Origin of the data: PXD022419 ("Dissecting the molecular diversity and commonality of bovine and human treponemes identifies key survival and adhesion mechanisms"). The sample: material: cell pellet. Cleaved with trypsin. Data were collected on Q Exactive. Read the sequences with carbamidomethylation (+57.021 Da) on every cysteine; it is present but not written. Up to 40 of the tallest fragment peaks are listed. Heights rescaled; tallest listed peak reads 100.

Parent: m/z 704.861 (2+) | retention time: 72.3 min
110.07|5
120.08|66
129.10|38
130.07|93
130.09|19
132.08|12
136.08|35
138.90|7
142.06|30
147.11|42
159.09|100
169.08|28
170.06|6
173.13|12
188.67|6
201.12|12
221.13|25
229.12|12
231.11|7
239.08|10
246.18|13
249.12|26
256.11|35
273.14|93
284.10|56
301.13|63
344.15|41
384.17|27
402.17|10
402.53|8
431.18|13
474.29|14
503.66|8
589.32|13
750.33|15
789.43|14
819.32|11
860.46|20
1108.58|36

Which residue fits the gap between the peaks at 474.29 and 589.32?
The separation is 115.03, consistent with aspartate (D) at residue mass 115.03.

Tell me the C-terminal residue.
Lysine [K].

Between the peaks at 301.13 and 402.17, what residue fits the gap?
The separation is 101.04, consistent with threonine (T) at residue mass 101.05.

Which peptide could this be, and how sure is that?
NWTFASLDDLVK
ID confidence: almost certain, 99%

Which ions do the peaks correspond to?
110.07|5 n/a
120.08|66 immonium F
129.10|38 y1-H2O
130.07|93 n/a
130.09|19 y1-NH3
132.08|12 n/a
136.08|35 n/a
138.90|7 n/a
142.06|30 n/a
147.11|42 y1
159.09|100 immonium W
169.08|28 n/a
170.06|6 n/a
173.13|12 int(SL-CO)
188.67|6 n/a
201.12|12 int(SL)
221.13|25 int(TF-CO)
229.12|12 int(LD)
231.11|7 int(TF-H2O)
239.08|10 n/a
246.18|13 y2
249.12|26 int(TF)
256.11|35 n/a
273.14|93 a2
284.10|56 b2-NH3
301.13|63 b2
344.15|41 int(LDD)
384.17|27 b3-H2O
402.17|10 b3
402.53|8 n/a
431.18|13 int(SLDD)
474.29|14 y4
503.66|8 n/a
589.32|13 y5
750.33|15 n/a
789.43|14 y7
819.32|11 n/a
860.46|20 y8
1108.58|36 y10

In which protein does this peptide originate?
Tetratricopeptide repeat protein (TPHV1_510032, A0A0B7H157, Treponema phagedenis), residues 229 to 240; it is shared, with other genes numbering 1.

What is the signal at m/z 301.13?
The m/z 301.13 peak is b2, meaning the first 2 residues (NW), charge 1+.

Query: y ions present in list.
y1, y2, y4, y5, y7, y8 and y10.